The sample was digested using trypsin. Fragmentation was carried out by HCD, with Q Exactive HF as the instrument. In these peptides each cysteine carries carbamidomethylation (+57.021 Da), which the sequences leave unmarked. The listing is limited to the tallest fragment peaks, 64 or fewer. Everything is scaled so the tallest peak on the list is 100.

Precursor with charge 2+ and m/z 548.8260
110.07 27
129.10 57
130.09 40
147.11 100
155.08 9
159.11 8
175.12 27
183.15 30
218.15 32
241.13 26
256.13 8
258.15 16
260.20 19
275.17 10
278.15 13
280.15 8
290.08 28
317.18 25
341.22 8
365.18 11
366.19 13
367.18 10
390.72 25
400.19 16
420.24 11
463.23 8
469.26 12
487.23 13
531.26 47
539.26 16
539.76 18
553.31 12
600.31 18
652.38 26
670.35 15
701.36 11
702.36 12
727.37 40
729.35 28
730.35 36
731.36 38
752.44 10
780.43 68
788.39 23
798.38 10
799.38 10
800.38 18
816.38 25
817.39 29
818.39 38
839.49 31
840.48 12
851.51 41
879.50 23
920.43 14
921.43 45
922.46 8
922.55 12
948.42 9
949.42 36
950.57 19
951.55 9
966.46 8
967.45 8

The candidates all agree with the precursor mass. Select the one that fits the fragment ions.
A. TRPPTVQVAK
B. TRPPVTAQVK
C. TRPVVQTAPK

The answer is A.

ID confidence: almost certain, 99%
Fragment ions:
147.11,y1
218.15,y2
839.49,y8
258.15,b2
553.31,b5
652.38,b6
780.43,b7
390.72,b7 2+
879.50,b8
129.10,y1-H2O
130.09,y1-NH3
241.13,b2-NH3
752.44,a7
851.51,a8